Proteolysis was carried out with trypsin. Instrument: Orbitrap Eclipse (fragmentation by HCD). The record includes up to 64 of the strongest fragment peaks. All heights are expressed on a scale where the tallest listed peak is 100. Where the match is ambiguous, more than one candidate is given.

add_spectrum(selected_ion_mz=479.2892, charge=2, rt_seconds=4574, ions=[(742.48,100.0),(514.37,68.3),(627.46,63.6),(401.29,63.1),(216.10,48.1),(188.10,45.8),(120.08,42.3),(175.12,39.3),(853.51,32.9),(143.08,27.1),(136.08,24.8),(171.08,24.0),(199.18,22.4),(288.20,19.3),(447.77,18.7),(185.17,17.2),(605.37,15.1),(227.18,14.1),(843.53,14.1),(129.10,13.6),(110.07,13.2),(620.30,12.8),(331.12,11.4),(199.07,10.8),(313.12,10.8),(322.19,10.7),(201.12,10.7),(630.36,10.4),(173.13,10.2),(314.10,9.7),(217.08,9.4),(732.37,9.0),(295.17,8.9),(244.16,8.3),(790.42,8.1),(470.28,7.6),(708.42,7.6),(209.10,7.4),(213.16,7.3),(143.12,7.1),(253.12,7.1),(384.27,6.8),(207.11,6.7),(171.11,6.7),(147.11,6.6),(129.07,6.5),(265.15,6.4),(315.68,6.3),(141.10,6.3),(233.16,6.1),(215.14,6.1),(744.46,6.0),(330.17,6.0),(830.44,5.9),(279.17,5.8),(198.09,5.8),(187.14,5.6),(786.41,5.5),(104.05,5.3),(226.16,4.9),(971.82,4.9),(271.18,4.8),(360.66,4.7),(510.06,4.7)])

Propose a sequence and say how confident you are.
#1 NTDLIILR: 99%

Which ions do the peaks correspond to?
175.12 is y1 | 188.10 is a2 | 198.09 is b2-H2O | 199.07 is b2-NH3 | 199.18 is internal-LI-CO | 216.10 is b2 | 217.08 is internal-TD | 227.18 is internal-LI | 271.18 is y2-NH3 | 288.20 is y2 | 313.12 is b3-H2O | 314.10 is b3-NH3 | 330.17 is internal-TDL | 331.12 is b3 | 401.29 is y3 | 470.28 is parent-H2O²⁺ | 514.37 is y4 | 627.46 is y5 | 742.48 is y6 | 843.53 is y7

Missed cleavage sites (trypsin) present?
No site was missed.